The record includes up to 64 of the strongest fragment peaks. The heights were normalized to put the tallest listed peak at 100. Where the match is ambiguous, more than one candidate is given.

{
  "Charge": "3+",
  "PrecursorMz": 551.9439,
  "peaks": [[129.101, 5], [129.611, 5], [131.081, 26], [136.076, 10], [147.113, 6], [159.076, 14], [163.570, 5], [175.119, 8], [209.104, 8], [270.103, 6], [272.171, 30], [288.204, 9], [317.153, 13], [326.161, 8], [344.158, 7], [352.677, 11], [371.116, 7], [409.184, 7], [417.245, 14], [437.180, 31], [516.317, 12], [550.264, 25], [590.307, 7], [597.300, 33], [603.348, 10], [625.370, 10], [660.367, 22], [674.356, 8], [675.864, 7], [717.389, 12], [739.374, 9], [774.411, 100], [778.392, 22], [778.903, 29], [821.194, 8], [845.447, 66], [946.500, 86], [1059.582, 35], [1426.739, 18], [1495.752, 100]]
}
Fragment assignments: {"a2": 131.08, "b2": 159.08, "y1": 175.12, "y2": 288.20, "y3": 417.25, "int(PDSH)": 437.18, "y4": 516.32, "int(PDSHL)": 550.26, "y12-NH3++": 590.31, "y5": 603.35, "y6": 660.37, "y7": 717.39, "y15-H2O++": 739.37, "y8": 774.41, "y9": 845.45, "y10": 946.50, "y11": 1059.58, "y15": 1495.75}
Plausible peptides:
1) ASPDSHLTAGGGSVELR (prob. 99%)
Modifications: none; Calculated mass: 1652.8118 Da; Share of listed intensity explained: 69%; Cleavages seen: 12 of 16; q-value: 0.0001; Taxon: Trichoplusia ni

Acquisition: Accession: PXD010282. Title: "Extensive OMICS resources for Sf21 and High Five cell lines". Species listed for the study: Spodoptera frugiperda and Trichoplusia ni. Sample details: strain: High Five; material: cells; extract: tryptic peptides, high pH reversed-phase prefractionated; method: MaxQuant Andromeda peak list, HCD FTMS. Protease: trypsin. These are deconvoluted peaks, so an ion of higher charge, the precursor included, can appear at its 1+ m/z.